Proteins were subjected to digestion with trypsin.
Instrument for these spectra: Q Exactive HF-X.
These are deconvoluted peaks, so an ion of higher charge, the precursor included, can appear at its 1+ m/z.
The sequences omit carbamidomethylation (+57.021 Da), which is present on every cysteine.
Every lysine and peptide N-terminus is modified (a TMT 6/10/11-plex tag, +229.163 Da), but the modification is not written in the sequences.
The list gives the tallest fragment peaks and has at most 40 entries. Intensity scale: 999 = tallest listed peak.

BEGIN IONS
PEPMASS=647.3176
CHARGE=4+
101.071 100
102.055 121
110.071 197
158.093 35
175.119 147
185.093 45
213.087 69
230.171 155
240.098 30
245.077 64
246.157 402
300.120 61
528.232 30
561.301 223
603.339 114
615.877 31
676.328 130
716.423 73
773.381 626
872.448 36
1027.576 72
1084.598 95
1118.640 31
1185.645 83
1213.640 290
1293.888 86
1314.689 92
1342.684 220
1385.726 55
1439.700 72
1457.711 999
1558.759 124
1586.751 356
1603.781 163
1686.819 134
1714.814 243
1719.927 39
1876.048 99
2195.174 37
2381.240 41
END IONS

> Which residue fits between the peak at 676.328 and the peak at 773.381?
For a gap of 97.053, the match is proline (P), with residue mass 97.053.

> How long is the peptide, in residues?
Residues: 22.

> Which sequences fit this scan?
* SGERPVTAGEEDEQVPDSIDAR [confident]

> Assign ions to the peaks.
immonium Q: 101.071
immonium E: 102.055
y1-NH3: 158.093
y1: 175.119
int. PD-CO: 185.093
int. PD: 213.087
intact tag: 230.171
int. ED: 245.077
y2: 246.157
int. PDS: 300.120
int. PDSID: 528.232
y5: 561.301
y6: 676.328
y7: 773.381
y8: 872.448
b8: 1027.576
b9: 1084.598
a10: 1185.645
b10: 1213.640
a11: 1314.689
b11: 1342.684
b12-H2O: 1439.700
b12: 1457.711
a13: 1558.759
b13: 1586.751
a14: 1686.819
b14: 1714.814

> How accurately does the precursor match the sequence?
Taking 647.3175 as the calculated m/z, the error equals +0.2 ppm.